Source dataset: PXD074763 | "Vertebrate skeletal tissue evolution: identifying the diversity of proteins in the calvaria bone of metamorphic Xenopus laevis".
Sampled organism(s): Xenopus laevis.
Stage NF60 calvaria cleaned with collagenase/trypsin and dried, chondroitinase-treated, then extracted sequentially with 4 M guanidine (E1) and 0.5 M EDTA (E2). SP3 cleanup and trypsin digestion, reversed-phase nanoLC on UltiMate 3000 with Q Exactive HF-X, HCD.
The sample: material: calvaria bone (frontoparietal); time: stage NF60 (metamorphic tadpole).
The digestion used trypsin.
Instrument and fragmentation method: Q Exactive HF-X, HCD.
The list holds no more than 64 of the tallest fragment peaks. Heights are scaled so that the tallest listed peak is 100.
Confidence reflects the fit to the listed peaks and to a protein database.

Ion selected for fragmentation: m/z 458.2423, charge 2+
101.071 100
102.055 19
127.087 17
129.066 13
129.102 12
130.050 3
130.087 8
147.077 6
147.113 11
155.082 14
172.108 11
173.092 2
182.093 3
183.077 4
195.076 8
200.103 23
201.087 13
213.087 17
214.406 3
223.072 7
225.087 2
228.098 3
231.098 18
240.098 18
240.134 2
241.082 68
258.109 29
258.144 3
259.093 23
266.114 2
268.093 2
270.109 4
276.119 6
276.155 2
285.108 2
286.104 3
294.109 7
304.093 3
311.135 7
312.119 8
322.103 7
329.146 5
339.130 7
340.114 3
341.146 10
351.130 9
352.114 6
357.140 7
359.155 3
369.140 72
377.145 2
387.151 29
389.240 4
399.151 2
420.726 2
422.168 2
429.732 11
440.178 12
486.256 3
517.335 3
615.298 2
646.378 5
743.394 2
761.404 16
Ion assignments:
147.11,y1
276.16,y2
389.24,y3
517.34,y4
646.38,y5
761.40,y6
429.73,y7²⁺
155.08,b2
270.11,b3
399.15,b4
129.10,y1-H2O
130.09,y1-NH3
258.14,y2-H2O
743.39,y6-H2O
420.73,y7-H2O²⁺
127.09,a2
102.06,imm(E)
Candidates:
  GPDEKLEK: 90%
Modifications: none
Precursor error: -0.9 ppm
Protein match: MGC86518 protein (serpinf2.S, Q66IN0)
Species: Xenopus laevis
Precursor neutral mass: 914.470 Da